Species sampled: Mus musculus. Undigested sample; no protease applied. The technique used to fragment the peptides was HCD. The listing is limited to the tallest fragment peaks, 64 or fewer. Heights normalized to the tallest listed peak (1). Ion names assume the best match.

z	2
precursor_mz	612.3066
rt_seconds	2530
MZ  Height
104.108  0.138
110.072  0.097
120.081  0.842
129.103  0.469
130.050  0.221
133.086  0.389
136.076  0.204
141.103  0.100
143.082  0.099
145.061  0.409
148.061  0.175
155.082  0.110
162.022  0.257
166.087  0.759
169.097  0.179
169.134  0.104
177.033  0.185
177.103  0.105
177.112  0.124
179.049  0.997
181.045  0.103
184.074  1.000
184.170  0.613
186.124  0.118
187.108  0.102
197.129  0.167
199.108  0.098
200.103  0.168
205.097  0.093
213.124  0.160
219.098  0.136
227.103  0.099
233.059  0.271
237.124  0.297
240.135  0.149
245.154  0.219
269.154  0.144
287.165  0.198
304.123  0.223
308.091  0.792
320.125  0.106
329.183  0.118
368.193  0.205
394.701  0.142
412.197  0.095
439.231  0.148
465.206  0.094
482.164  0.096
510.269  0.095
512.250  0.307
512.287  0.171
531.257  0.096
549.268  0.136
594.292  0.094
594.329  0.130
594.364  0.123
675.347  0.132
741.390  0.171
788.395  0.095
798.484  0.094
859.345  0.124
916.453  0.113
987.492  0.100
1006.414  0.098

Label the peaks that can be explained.
166.09 y1 +F; 237.12 y2 +A; 675.35 y7; 186.12 b2 +GK; 549.27 b5 +DFT; 788.40 b8 +PAA; 394.70 b8^2; 916.45 b9 +Q; 987.49 b10 +A; 169.10 b2-NH3; 531.26 b5-H2O; 240.14 int PAA; 368.19 int PAAQ; 439.23 int PAAQA; 510.27 int PAAQAA; 120.08 immonium F

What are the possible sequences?
GKDFTPAAQAAF (confident)

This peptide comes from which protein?
Hemoglobin subunit beta-2 (Hbb-b2, P02089), residues 120 to 131; the same sequence is also encoded elsewhere (other genes: 5).

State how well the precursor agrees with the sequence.
Taking 612.3064 as the calculated m/z, the error equals +0.3 ppm.

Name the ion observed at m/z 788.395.
m/z 788.395 is identified as b8, representing the first 8 residues (GKDFTPAA), charge 1+.